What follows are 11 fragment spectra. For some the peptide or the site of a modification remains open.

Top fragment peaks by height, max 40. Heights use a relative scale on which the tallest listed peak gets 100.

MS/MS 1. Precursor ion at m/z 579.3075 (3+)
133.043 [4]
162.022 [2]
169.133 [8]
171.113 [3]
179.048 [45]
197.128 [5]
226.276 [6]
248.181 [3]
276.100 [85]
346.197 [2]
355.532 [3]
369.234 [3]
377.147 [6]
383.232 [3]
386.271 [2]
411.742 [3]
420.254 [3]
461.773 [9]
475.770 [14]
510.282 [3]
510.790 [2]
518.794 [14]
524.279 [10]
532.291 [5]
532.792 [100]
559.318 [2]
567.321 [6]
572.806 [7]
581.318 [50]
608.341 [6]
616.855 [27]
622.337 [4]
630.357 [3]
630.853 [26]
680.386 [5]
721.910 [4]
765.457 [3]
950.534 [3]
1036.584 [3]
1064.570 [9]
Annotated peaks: 179.048 y1, 276.100 y2, 377.147 y3, 386.271 b1, 765.457 b4, 383.232 b4²⁺, 411.742 b5²⁺, 950.534 b6, 475.770 b6²⁺, 1064.570 b7, 532.792 b7²⁺, 581.318 b8²⁺, 630.853 b9²⁺, 680.386 b10²⁺, 524.279 b7-NH3²⁺, 572.806 b8-NH3²⁺, 622.337 b9-NH3²⁺, 721.910 b11-H2O²⁺, 1036.584 a7, 169.133 int PV-CO, 197.128 int PV, 133.043 immonium C(cam)
Possible peptides:
1. [+229.1629]-RELHGQNPVVTPC[+57.0215], 99%
Elemental formula: C71[13C]4H123N22[15N]O22S
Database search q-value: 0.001
Source protein: Cleavage and polyadenylation specificity factor subunit 6 (CPSF6, Q16630)
Specificity: one end was not made by the enzyme

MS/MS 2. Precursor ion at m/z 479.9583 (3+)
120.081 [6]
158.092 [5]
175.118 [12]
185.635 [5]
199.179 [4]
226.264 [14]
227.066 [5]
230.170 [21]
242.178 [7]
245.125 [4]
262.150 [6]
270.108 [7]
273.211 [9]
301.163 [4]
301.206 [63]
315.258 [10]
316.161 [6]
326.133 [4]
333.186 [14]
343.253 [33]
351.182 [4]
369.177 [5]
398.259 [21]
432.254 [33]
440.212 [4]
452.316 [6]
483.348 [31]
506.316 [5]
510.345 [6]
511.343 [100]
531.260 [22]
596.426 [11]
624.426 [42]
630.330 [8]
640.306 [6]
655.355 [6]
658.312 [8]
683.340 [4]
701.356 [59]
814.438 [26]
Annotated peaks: 175.118 y1, 262.150 y2, 333.186 y3, 432.254 y4, 701.356 y7, 351.182 y7²⁺, 814.438 y8, 301.206 b1, 398.259 b2, 511.343 b3, 624.426 b4, 158.092 y1-NH3, 245.125 y2-NH3, 316.161 y3-NH3, 683.340 y7-H2O, 273.211 a1, 483.348 a3, 270.108 int AT[-18.0106]D, 369.177 int AT[-18.0106]DV, 230.170 intact tag
Possible peptides:
1. [+229.1629]-APILIAT[-18.0106]DVASR, 65%
2. [+229.1629]-APILIATD[-18.0106]VASR, 25%
Same sequence; the site is what is uncertain.

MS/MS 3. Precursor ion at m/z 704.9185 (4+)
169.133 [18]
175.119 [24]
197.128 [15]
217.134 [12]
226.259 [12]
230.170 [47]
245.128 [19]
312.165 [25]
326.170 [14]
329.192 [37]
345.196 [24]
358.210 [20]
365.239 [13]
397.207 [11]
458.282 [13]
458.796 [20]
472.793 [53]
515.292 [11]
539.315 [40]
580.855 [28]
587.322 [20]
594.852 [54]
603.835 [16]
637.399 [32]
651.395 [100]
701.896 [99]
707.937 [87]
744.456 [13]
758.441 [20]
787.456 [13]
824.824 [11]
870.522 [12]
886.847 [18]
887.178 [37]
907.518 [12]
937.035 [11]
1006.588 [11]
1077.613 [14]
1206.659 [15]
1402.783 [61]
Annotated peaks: no ion series assigned
Possible peptides: none found

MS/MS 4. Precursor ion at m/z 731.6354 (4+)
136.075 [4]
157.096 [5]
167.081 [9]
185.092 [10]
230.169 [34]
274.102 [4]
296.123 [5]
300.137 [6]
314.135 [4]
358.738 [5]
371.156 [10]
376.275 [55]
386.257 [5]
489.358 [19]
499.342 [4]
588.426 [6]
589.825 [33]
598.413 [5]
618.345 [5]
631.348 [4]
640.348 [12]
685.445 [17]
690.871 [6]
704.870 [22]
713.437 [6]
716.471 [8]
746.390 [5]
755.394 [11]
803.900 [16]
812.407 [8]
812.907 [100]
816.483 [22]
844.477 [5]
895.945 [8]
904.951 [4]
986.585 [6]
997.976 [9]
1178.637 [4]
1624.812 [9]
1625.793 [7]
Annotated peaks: 376.275 y1, 489.358 y2, 588.426 y3, 685.445 y4, 816.483 y5, 986.585 y7, 716.471 b2, 358.738 b2²⁺, 1178.637 b6, 589.825 b6²⁺, 640.348 b7²⁺, 704.870 b8²⁺, 755.394 b9²⁺, 1624.812 b10, 812.907 b10²⁺, 904.951 b12²⁺, 997.976 b14²⁺, 631.348 b7-H2O²⁺, 746.390 b9-H2O²⁺, 803.900 b10-H2O²⁺, 895.945 b12-H2O²⁺, 157.096 int PS-CO, 167.081 int PS-H2O, 185.092 int PS, 274.102 int SEG, 296.123 int TDP-H2O, 314.135 int TDP, 371.156 int PSEG, 136.075 immonium Y, 230.169 intact tag
Possible peptides:
1. [+229.1629]-EK[+229.1629]PSYDTETDPSEGLMN[-17.0265]VLK[+229.1629], 75%

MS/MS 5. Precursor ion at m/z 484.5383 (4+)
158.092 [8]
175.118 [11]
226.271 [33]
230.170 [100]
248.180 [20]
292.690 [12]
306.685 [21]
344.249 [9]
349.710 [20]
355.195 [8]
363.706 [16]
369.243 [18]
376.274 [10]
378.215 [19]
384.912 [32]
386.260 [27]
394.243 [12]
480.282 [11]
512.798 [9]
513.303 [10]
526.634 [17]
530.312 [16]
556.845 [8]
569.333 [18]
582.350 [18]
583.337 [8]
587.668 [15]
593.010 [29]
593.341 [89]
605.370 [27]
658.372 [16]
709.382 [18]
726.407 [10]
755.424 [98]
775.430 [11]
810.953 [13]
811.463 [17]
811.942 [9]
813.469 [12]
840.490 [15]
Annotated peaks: 376.274 y1, 530.312 y3, 658.372 y4, 755.424 y5, 378.215 y5²⁺, 556.845 y6²⁺, 605.370 y7²⁺, 306.685 b3²⁺, 726.407 b4, 363.706 b4²⁺, 394.243 b6³⁺, 709.382 b4-NH3, 355.195 b4-NH3²⁺, 582.350 b6-NH3²⁺, 480.282 p-NH3⁴⁺, 230.170 intact tag
Possible peptides:
1. [+229.1629]-RPENPK[+229.1629]PQD[-18.0106]GK[+229.1629], 85%
Elemental formula: C77[13C]12H146N21[15N]3O23
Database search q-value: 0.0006
Source protein: Y-box-binding protein 1 (YBX1, P67809)

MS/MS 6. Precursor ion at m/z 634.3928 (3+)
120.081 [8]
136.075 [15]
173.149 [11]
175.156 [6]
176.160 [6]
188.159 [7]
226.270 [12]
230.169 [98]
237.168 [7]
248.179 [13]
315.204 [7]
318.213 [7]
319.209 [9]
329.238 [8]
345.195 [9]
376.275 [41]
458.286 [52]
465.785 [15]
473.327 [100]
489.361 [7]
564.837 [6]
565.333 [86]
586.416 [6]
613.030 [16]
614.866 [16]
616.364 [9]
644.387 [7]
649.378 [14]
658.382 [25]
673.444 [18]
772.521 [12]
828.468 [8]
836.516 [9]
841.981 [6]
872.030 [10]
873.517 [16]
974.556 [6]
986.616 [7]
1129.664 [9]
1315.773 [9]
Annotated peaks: 376.275 y1, 473.327 y2, 237.168 y2²⁺, 586.416 y3, 673.444 y4, 772.521 y5, 986.616 y7, 329.238 b1, 458.286 b4²⁺, 1129.664 b6, 565.333 b6²⁺, 614.866 b7²⁺, 1315.773 b8, 658.382 b8²⁺, 649.378 b8-H2O²⁺, 230.169 intact tag
Possible peptides:
1. [+229.1629]-VK[+229.1629]GD[+57.0215]VDVSLPK[+229.1629], 75%

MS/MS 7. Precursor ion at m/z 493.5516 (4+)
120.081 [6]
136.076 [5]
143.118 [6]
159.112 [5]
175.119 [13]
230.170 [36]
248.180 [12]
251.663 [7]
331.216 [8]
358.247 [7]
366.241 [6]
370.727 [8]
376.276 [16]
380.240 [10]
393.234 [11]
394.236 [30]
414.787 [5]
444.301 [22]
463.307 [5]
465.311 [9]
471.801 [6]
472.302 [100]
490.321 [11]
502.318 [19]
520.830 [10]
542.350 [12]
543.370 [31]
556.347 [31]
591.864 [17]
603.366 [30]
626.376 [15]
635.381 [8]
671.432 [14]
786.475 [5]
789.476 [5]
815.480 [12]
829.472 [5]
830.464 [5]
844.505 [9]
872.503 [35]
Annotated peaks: 376.276 y1, 502.318 y3, 251.663 y3²⁺, 603.366 y4, 358.247 b2²⁺, 414.787 b3²⁺, 472.302 b4²⁺, 520.830 b5²⁺, 556.347 b6²⁺, 591.864 b7²⁺, 635.381 b8²⁺, 626.376 b8-H2O²⁺, 230.170 intact tag
Possible peptides:
1. [+229.1629]-QK[+229.1629]LDPAASVTGS[-18.0106]K[+229.1629], 50%
2. [+229.1629]-QK[+229.1629]LDPAASVT[-18.0106]GSK[+229.1629], 20%
Same sequence; the site is what is uncertain.

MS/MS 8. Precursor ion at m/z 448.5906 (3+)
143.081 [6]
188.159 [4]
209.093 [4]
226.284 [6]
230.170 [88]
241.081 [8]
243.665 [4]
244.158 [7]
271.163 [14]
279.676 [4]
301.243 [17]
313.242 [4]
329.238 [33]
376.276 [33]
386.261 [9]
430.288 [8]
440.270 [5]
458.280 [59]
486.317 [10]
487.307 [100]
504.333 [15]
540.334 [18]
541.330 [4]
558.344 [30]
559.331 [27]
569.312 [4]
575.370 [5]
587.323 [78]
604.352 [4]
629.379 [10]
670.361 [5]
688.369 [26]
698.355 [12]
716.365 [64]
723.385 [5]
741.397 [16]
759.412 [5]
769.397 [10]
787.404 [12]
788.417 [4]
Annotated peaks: no ion series assigned
Possible peptides: no reliable match

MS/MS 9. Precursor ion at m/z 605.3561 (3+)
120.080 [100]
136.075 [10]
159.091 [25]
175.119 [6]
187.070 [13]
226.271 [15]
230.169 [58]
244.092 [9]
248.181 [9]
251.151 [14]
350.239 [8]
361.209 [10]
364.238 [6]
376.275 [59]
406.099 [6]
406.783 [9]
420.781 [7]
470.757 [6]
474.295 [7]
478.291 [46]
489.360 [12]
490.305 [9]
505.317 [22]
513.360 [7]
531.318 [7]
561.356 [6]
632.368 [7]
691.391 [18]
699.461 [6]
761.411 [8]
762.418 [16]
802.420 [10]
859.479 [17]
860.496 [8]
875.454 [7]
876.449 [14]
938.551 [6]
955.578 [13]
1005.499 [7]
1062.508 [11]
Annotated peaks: 376.275 y1, 505.317 y2, 691.391 y3, 859.479 y5, 251.151 b2²⁺, 364.238 b4²⁺, 420.781 b5²⁺, 955.578 b6, 478.291 b6²⁺, 938.551 b6-NH3, 159.091 immonium W, 230.169 intact tag
Possible peptides:
1. [+229.1629]-RDLLLDPAWEK[+229.1629], 99%
Elemental formula: C78[13C]8H138N18[15N]2O22
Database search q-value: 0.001
Specificity: one end was not made by the enzyme

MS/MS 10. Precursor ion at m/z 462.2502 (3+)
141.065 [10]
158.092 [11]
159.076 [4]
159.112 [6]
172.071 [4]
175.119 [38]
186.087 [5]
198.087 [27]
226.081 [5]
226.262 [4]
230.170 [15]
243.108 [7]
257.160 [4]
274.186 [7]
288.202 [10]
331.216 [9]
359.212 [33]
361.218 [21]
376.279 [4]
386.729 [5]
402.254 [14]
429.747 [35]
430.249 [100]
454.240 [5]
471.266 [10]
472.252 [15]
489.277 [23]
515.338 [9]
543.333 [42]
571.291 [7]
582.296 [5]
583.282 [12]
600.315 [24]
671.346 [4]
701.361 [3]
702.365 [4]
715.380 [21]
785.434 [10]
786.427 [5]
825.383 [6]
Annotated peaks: no ion series assigned
Possible peptides: not identified

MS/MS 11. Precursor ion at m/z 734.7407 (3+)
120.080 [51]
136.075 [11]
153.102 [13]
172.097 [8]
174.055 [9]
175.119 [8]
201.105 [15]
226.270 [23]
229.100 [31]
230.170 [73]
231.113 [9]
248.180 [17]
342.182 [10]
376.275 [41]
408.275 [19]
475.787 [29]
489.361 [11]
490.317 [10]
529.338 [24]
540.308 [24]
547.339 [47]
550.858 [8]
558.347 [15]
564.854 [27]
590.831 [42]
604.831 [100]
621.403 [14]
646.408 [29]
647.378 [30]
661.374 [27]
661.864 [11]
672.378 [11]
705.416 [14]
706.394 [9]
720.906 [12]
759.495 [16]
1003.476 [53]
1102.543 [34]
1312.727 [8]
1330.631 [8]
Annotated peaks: 376.275 y1, 490.317 y2, 547.339 y3, 646.408 y4, 759.495 y5, 672.378 b3, 1003.476 b6, 1102.543 b7, 1330.631 b9, 706.394 y11-H2O²⁺, 342.182 int PMI, 230.170 intact tag
Possible peptides:
1. [+229.1629]-VK[+100.0160]DTDDVPMILVGNK[+229.1629], 90%
Elemental formula: C91[13C]8H166N20[15N]2O31S
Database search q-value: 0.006

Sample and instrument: Material from Homo sapiens was analysed. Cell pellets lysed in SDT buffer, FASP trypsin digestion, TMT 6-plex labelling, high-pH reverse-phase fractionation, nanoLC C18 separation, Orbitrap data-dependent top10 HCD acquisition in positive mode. Experimental condition: strain: SaOS-2; material: osteosarcoma cells; tmt mix: MST4 overexpression and empty vector control, three replicates each. Protease: trypsin. Fragmentation by HCD; spectra measured on Orbitrap Fusion.